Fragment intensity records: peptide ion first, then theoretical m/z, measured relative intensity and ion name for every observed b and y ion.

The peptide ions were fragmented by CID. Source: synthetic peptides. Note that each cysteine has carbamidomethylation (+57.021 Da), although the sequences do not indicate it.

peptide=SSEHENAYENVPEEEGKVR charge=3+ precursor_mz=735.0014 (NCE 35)
221.090 ... 1 <b4 2+>
230.156 ... 1 <y4 2+>
274.187 ... 1 <y2>
285.611 ... 1 <b5 2+>
294.677 ... 1 <y5 2+>
304.114 ... 1 <b3>
342.633 ... 1 <b6 2+>
359.198 ... 1 <y6 2+>
378.151 ... 1 <b7 2+>
402.282 ... 1 <y3>
423.719 ... 1 <y7 2+>
441.173 ... 2 <b4>
459.304 ... 5 <y4>
459.683 ... 5 <b8 2+>
472.246 ... 29 <y8 2+>
521.780 ... 3 <y9 2+>
524.204 ... 4 <b9 2+>
570.215 ... 4 <b5>
578.801 ... 3 <y10 2+>
581.226 ... 16 <b10 2+>
588.346 ... 5 <y5>
630.760 ... 24 <b11 2+>
643.323 ... 2 <y11 2+>
679.286 ... 1 <b12 2+>
684.258 ... 3 <b6>
717.389 ... 13 <y6>
724.854 ... 3 <y12 2+>
743.808 ... 1 <b13 2+>
755.295 ... 8 <b7>
760.373 ... 2 <y13 2+>
817.394 ... 7 <y14 2+>
846.432 ... 6 <y7>
881.916 ... 7 <y15 2+>
901.361 ... 1 <b16 2+>
918.359 ... 9 <b8>
943.484 ... 100 <y8>
950.445 ... 5 <y16 2+>
965.409 ... 1 <b17 2+>
1014.943 ... 3 <b18 2+>
1014.966 ... 3 <y17 2+>
1042.553 ... 1 <y9>
1047.401 ... 8 <b9>
1058.483 ... 1 <y18 2+>
1156.596 ... 2 <y10>
1161.444 ... 13 <b10>
1260.513 ... 19 <b11>
1285.638 ... 1 <y11>
1357.566 ... 1 <b12>
1448.702 ... 1 <y12>
1486.608 ... 1 <b13>
1519.739 ... 1 <y13>
1615.651 ... 1 <b14>
1744.693 ... 1 <b15>
1801.715 ... 1 <b16>

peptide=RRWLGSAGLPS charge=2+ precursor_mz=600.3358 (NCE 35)
203.103 ... 42 <y2>
313.210 ... 6 <b2>
316.187 ... 1 <y3>
335.201 ... 1 <b5 2+>
373.208 ... 1 <y4>
378.717 ... 6 <b6 2+>
414.235 ... 5 <b7 2+>
442.746 ... 46 <b8 2+>
444.245 ... 2 <y5>
499.288 ... 100 <b9 2+>
499.289 ... 100 <b3>
522.285 ... 3 <y10 2+>
531.277 ... 1 <y6>
547.815 ... 69 <b10 2+>
612.373 ... 3 <b4>
669.394 ... 1 <b5>
701.383 ... 1 <y8>
756.426 ... 1 <b6>
827.464 ... 1 <b7>
884.485 ... 7 <b8>
887.462 ... 2 <y9>
997.569 ... 16 <b9>
1043.563 ... 5 <y10>

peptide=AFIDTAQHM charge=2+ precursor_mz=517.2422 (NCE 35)
150.058 ... 2 <y1>
219.113 ... 54 <b2>
287.117 ... 16 <y2>
294.134 ... 1 <y5 2+>
332.197 ... 24 <b3>
408.189 ... 39 <y7 2+>
415.176 ... 11 <y3>
442.717 ... 24 <b8 2+>
447.224 ... 19 <b4>
481.724 ... 8 <y8 2+>
486.213 ... 27 <y4>
548.271 ... 16 <b5>
587.261 ... 26 <y5>
619.309 ... 9 <b6>
702.288 ... 88 <y6>
747.367 ... 4 <b7>
815.372 ... 100 <y7>
884.426 ... 7 <b8>
962.440 ... 1 <y8>

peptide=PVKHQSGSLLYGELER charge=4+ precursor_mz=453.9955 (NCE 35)
163.115 ... 1 <b3 2+>
175.119 ... 3 <y1>
197.128 ... 1 <b2>
197.452 ... 1 <b5 3+>
209.126 ... 3 <y3 2+>
226.462 ... 1 <b6 3+>
245.470 ... 1 <b7 3+>
273.648 ... 3 <y4 2+>
302.158 ... 24 <y5 2+>
304.162 ... 14 <y2>
312.175 ... 1 <b9 3+>
325.223 ... 1 <b3>
339.190 ... 1 <b6 2+>
349.870 ... 9 <b10 3+>
367.701 ... 6 <b7 2+>
383.690 ... 62 <y6 2+>
404.224 ... 25 <b11 3+>
411.217 ... 2 <b8 2+>
417.246 ... 29 <y3>
440.232 ... 5 <y7 2+>
462.282 ... 1 <b4>
466.245 ... 24 <b13 3+>
467.759 ... 23 <b9 2+>
496.774 ... 3 <y8 2+>
496.920 ... 3 <y13 3+>
524.301 ... 100 <b10 2+>
540.290 ... 1 <y9 2+>
546.288 ... 13 <y4>
572.641 ... 1 <y15 3+>
590.341 ... 1 <b5>
603.310 ... 44 <y5>
605.833 ... 70 <b11 2+>
612.317 ... 2 <y11 2+>
634.343 ... 15 <b12 2+>
676.346 ... 1 <y12 2+>
677.373 ... 1 <b6>
698.865 ... 22 <b13 2+>
734.394 ... 1 <b7>
755.407 ... 1 <b14 2+>
766.373 ... 12 <y6>
808.923 ... 1 <y14 2+>
821.426 ... 1 <b8>
879.457 ... 1 <y7>
934.510 ... 1 <b9>
1047.595 ... 1 <b10>
1223.627 ... 1 <y11>

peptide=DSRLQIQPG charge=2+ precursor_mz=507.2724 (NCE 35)
173.092 ... 38 <y2>
203.066 ... 1 <b2>
300.659 ... 1 <b5 2+>
301.151 ... 5 <y3>
357.201 ... 2 <b6 2+>
359.167 ... 1 <b3>
414.235 ... 3 <y4>
421.230 ... 11 <b7 2+>
469.756 ... 7 <b8 2+>
472.251 ... 2 <b4>
542.293 ... 1 <y5>
600.310 ... 5 <b5>
655.377 ... 1 <y6>
713.394 ... 13 <b6>
811.478 ... 1 <y7>
841.453 ... 100 <b7>
898.510 ... 1 <y8>
938.505 ... 1 <b8>

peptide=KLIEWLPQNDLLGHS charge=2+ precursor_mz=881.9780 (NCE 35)
243.109 ... 1 <y2>
300.130 ... 3 <y3>
355.270 ... 3 <b3>
378.188 ... 1 <y7 2+>
413.214 ... 2 <y4>
442.217 ... 1 <y8 2+>
484.313 ... 3 <b4>
490.743 ... 1 <y9 2+>
526.298 ... 4 <y5>
547.285 ... 1 <y10 2+>
561.819 ... 1 <b9 2+>
619.332 ... 1 <b10 2+>
640.325 ... 1 <y11 2+>
641.325 ... 2 <y6>
670.392 ... 9 <b5>
675.874 ... 1 <b11 2+>
732.417 ... 1 <b12 2+>
755.368 ... 11 <y7>
760.927 ... 1 <b13 2+>
761.388 ... 1 <y13 2+>
783.476 ... 56 <b6>
817.930 ... 1 <y14 2+>
829.457 ... 25 <b14 2+>
883.427 ... 1 <y8>
980.480 ... 100 <y9>
1008.588 ... 2 <b8>
1093.564 ... 20 <y10>
1122.631 ... 2 <b9>
1237.658 ... 5 <b10>
1279.643 ... 12 <y11>
1350.742 ... 3 <b11>
1408.686 ... 6 <y12>
1463.826 ... 8 <b12>
1520.847 ... 6 <b13>
1521.770 ... 8 <y13>
1634.854 ... 1 <y14>

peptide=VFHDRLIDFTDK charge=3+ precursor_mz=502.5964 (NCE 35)
147.113 ... 1 <y1>
182.097 ... 1 <y3 2+>
247.144 ... 6 <b2>
250.119 ... 1 <b4 2+>
255.632 ... 1 <y4 2+>
262.140 ... 2 <y2>
313.145 ... 1 <y5 2+>
328.169 ... 3 <b5 2+>
363.187 ... 2 <y3>
369.687 ... 1 <y6 2+>
384.203 ... 9 <b3>
384.711 ... 9 <b6 2+>
426.229 ... 1 <y7 2+>
441.253 ... 9 <b7 2+>
498.767 ... 1 <b8 2+>
499.230 ... 1 <b4>
504.280 ... 1 <y8 2+>
510.256 ... 9 <y4>
561.793 ... 19 <y9 2+>
572.301 ... 3 <b9 2+>
622.825 ... 4 <b10 2+>
625.283 ... 10 <y5>
630.323 ... 100 <y10 2+>
655.331 ... 2 <b5>
680.338 ... 21 <b11 2+>
703.857 ... 10 <y11 2+>
738.367 ... 2 <y6>
768.415 ... 2 <b6>
851.451 ... 1 <y7>
881.499 ... 2 <b7>
996.526 ... 1 <b8>
1007.552 ... 1 <y8>
1122.579 ... 1 <y9>
1143.595 ... 1 <b9>
1244.642 ... 1 <b10>

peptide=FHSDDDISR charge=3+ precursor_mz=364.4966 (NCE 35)
143.071 ... 1 <b2 2+>
175.119 ... 3 <y1>
188.121 ... 12 <y3 2+>
244.100 ... 1 <b4 2+>
245.635 ... 8 <y4 2+>
262.151 ... 100 <y2>
285.135 ... 4 <b2>
301.614 ... 19 <b5 2+>
303.148 ... 2 <y5 2+>
359.127 ... 4 <b6 2+>
372.167 ... 1 <b3>
375.235 ... 27 <y3>
404.178 ... 1 <y7 2+>
415.669 ... 71 <b7 2+>
459.185 ... 16 <b8 2+>
472.707 ... 17 <y8 2+>
487.194 ... 2 <b4>
490.262 ... 11 <y4>
602.221 ... 8 <b5>
605.289 ... 1 <y5>
717.247 ... 34 <b6>
720.316 ... 1 <y6>
807.348 ... 1 <y7>
830.332 ... 1 <b7>

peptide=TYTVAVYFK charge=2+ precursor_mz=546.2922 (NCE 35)
265.118 ... 26 <b2>
294.181 ... 2 <y2>
314.179 ... 1 <y5 2+>
363.713 ... 1 <y6 2+>
366.166 ... 6 <b3>
414.237 ... 1 <y7 2+>
457.245 ... 9 <y3>
465.234 ... 4 <b4>
495.768 ... 1 <y8 2+>
536.271 ... 2 <b5>
556.313 ... 8 <y4>
627.350 ... 19 <y5>
635.340 ... 4 <b6>
726.419 ... 15 <y6>
798.403 ... 1 <b7>
827.466 ... 100 <y7>
945.472 ... 1 <b8>
990.529 ... 1 <y8>